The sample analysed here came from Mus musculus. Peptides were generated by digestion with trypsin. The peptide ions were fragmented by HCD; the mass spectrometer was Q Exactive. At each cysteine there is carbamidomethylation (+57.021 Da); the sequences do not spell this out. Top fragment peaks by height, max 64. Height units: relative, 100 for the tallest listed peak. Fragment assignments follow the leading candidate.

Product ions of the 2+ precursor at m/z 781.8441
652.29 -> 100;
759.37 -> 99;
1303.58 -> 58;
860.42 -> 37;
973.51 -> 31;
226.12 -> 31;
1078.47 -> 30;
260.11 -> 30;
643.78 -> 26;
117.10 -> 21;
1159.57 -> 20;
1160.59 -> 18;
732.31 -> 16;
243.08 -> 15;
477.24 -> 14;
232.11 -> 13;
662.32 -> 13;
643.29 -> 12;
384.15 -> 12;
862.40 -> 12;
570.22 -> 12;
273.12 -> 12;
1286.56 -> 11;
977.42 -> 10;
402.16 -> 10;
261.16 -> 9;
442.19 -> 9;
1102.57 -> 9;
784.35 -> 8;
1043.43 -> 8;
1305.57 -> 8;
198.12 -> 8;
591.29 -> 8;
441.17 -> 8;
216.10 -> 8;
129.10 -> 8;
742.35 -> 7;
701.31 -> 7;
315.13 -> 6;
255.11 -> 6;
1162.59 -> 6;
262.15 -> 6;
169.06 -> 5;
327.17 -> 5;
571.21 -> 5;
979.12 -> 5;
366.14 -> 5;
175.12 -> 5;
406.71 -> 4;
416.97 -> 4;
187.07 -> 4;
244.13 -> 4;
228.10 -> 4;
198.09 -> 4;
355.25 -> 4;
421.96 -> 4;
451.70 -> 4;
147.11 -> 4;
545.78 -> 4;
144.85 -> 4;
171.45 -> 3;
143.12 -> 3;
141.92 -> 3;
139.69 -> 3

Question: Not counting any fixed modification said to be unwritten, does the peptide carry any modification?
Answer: No reportable modification.

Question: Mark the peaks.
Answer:
652.29 y12²⁺
1303.58 y12
226.12 int(PQ)
1078.47 y10
260.11 b2
643.78 y12-NH3²⁺
732.31 y13²⁺
232.11 a2
662.32 y6
643.29 y12-H2O²⁺
1286.56 y12-NH3
977.42 y9
261.16 y2
198.12 int(PQ-CO)
129.10 y1-H2O
315.13 int(AEN)
327.17 int(PQT)
244.13 y2-NH3
147.11 y1

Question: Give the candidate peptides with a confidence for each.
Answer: VCPQTDAENATDNK (confidence 99%)
Probably mixed in: EGSQGELTPANSQSR, 2+, precursor 780.87. Ions: y1 175.12, b2 187.07, b4 402.16, y5 591.29, b7 701.31, y7 759.37, y8 860.42, y9 973.51, y11 1159.57